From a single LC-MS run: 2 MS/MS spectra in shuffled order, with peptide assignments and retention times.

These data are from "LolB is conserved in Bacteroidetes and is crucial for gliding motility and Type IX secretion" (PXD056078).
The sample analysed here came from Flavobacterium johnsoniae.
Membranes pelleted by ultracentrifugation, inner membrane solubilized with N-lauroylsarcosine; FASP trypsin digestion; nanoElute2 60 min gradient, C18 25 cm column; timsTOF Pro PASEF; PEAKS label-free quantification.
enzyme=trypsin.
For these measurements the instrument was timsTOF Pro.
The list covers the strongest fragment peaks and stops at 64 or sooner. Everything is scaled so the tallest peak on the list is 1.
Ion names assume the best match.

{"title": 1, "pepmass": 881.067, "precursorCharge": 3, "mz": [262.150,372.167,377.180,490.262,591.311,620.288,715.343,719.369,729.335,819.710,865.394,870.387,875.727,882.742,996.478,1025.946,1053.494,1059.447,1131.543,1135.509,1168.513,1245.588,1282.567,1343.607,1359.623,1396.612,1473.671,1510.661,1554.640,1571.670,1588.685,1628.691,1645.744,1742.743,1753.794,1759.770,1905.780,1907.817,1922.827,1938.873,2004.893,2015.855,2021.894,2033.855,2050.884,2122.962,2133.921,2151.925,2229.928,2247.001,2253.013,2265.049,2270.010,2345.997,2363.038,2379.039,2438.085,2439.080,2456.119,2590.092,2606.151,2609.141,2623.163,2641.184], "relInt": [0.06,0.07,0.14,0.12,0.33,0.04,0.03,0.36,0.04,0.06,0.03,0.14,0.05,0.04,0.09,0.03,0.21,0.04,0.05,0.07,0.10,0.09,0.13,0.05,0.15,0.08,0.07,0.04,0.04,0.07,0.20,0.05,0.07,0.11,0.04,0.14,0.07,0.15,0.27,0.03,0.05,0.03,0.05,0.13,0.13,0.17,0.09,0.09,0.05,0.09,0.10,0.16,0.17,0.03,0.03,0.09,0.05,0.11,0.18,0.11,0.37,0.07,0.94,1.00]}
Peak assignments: {"y(2)": 262.150, "b(3)": 372.167, "y(3)": 377.180, "y(4)": 490.262, "y(5)": 591.311, "b(5)": 620.288, "b(6)-H2O": 715.343, "y(6)": 719.369, "y(7)-NH3": 865.394, "y(8)": 996.478, "b(17)^2+": 1025.946, "y(9)": 1053.494, "b(9)": 1131.543, "y(19)^2+": 1135.509, "y(10)": 1168.513, "b(10)": 1245.588, "y(11)": 1282.567, "b(11)": 1359.623, "y(12)": 1396.612, "b(12)": 1473.671, "y(13)": 1510.661, "b(13)-NH3": 1571.670, "b(13)": 1588.685, "b(14)-NH3": 1628.691, "b(14)": 1645.744, "b(15)-NH3": 1742.743, "b(15)": 1759.770, "b(16)-NH3": 1905.780, "b(16)": 1922.827, "y(17)-NH3": 2004.893, "y(17)": 2021.894, "b(17)-NH3": 2033.855, "b(17)": 2050.884, "y(18)": 2122.962, "b(18)-H2O": 2133.921, "b(18)": 2151.925, "b(19)-H2O": 2247.001, "y(19)-NH3": 2253.013, "b(19)": 2265.049, "y(19)": 2270.010, "b(20)-NH3": 2363.038, "y(20)-H2O": 2438.085, "y(20)-NH3": 2439.080, "y(20)": 2456.119, "precursor": 2641.184}
Proposed sequence: ANWFTLHNFNNNDGNYQTIDSR 0.99
Elution time: 39.6 minutes

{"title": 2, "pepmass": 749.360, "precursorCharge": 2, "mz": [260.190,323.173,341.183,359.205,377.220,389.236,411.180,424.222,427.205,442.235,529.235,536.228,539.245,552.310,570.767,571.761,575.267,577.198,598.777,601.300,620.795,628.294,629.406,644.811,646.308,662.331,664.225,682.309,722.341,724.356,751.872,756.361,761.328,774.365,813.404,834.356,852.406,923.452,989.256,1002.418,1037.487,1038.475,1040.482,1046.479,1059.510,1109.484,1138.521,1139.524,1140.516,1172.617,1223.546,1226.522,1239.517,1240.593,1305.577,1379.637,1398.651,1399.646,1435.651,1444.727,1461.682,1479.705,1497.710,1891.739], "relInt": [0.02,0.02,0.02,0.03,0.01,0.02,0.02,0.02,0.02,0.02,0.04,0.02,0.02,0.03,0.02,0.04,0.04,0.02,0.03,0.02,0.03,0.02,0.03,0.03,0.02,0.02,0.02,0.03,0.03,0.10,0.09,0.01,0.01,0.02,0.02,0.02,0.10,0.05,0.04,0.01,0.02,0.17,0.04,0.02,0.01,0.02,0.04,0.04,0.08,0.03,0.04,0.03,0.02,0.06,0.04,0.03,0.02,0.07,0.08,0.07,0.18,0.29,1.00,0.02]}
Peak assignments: {"b(4)-H2O": 341.183, "y(3)": 389.236, "b(5)-H2O": 442.235, "y(4)": 552.310, "b(6)": 575.267, "y(11)^2+": 620.795, "b(7)-H2O": 628.294, "b(7)": 646.308, "y(6)": 724.356, "b(8)-H2O": 756.361, "b(8)": 774.365, "y(7)": 852.406, "y(8)": 923.452, "y(9)": 1038.475, "b(11)": 1109.484, "y(10)": 1139.524, "y(11)-NH3": 1223.546, "y(11)": 1240.593, "y(13)": 1398.651, "precursor": 1497.710}
Proposed sequence: VGTTTDAQGN[Deamidated]YEIK 0.95
Elution time: 20.7 minutes